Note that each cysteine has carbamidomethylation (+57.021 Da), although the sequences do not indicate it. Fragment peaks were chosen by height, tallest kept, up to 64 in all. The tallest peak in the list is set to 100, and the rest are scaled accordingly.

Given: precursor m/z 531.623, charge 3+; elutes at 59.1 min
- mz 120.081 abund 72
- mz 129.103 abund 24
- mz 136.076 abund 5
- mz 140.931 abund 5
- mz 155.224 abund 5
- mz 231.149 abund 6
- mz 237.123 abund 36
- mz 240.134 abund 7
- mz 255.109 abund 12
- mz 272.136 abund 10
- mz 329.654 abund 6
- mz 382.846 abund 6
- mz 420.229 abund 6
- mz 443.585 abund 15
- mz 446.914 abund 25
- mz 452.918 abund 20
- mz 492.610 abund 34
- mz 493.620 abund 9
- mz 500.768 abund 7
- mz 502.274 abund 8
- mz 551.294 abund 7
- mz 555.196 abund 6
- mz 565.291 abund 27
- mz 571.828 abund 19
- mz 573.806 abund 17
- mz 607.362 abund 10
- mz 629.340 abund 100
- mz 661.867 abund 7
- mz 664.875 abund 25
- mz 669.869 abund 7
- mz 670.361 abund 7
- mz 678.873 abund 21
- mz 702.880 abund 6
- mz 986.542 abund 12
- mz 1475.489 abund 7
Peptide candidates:
1. DRPAGRLAYEKVFA - 90%
Elemental formula: C72H113N21O20; Calculated mass: 1591.8471 Da; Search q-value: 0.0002
What each peak is: Imm-F 120.081; Imm-Y 136.076; y2 237.123; b2-NH3 255.109; b2 272.136; b9^2 500.768; b10^2 565.291; b11^2 629.340; b12-H2O^2 669.869; b12-NH3^2 670.361; b12^2 678.873

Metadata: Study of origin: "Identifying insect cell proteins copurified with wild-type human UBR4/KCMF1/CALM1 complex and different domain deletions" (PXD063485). The sample material stems from Trichoplusia ni. Experimental condition: strain: High Five cells; material: purified recombinant human UBR4/KCMF1/CALM1 complex with copurified insect proteins; extract: HisTrap affinity and size-exclusion purification. Digestion was done with Asp-N. How were the spectra acquired? On Orbitrap Exploris 480, using HCD.